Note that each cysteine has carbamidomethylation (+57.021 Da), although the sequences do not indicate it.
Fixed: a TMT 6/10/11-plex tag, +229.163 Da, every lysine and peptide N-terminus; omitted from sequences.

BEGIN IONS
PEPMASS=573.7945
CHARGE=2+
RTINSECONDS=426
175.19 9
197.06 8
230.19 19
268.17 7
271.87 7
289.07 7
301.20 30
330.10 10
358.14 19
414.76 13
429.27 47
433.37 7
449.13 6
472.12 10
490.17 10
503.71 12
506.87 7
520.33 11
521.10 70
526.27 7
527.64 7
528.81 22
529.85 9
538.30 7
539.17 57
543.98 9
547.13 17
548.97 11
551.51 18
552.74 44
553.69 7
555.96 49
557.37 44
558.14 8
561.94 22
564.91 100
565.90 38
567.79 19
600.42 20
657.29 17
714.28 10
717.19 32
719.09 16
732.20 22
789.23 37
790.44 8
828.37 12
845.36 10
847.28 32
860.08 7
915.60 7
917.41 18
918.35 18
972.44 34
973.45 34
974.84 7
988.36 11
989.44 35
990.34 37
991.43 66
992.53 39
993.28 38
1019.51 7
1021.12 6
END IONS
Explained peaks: 175.19 y1 +R | 490.17 y6 | 547.13 y7 +G | 732.20 y10 +GGA | 789.23 y11 +G | 358.14 b2 +GA | 472.12 b4 +GG | 600.42 b6 +GA | 657.29 b7 +G | 714.28 b8 +G | 828.37 b10 +GG | 915.60 b11 +S | 972.44 b12 +G | 330.10 a2 | 564.91 precursor-H2O²⁺
Possible peptides:
- GAGGGAGGGGSGR	99%
PTMs: only the fixed ones | Error: +0.4 ppm | Explained intensity: 24% | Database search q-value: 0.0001 | Protein match: Protein RIC-3 (Ric3, Q8BPM6) | Protein's organism: Mus musculus | Observed mass: 1145.574 Da

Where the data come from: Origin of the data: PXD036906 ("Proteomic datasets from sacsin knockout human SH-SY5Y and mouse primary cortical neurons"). Organism: Mus musculus. Enzyme: trypsin. For these spectra the fragmentation method was CID. The fragment scans are low resolution (about ±0.5 m/z).